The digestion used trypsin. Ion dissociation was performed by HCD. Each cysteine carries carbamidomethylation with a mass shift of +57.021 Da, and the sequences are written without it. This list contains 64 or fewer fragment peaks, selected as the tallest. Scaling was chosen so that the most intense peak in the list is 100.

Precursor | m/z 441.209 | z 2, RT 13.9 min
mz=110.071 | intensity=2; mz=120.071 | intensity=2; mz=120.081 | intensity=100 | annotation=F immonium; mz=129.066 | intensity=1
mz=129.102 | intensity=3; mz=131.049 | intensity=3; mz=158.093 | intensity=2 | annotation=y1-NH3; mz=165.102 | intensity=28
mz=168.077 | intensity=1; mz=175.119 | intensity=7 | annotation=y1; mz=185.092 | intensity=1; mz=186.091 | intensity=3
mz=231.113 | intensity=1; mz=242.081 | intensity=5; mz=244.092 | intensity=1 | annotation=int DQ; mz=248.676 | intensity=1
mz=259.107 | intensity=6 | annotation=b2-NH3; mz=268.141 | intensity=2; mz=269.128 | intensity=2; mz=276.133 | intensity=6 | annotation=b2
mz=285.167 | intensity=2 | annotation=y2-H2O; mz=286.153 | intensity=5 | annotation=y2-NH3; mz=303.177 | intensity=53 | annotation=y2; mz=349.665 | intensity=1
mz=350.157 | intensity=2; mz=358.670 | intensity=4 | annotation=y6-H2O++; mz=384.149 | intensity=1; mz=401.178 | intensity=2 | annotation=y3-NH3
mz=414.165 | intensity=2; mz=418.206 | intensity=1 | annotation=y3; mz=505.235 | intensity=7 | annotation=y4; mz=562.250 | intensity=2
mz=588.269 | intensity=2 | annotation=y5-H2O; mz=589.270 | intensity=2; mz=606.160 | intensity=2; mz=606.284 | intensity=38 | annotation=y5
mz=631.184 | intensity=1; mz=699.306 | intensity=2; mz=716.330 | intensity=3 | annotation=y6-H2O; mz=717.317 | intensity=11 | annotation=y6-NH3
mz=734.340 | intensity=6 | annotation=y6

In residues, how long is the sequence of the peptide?
It has 7 residues.

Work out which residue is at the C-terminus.
Arginine, R.

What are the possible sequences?
FQTSDQR (firm, 99%)

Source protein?
Beta-hexosaminidase subunit alpha (HEXA, P06865), residues 30 to 36.

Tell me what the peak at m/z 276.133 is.
m/z 276.133: b2, the first 2 residues (FQ), charge 1+.

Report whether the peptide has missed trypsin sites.
No, none.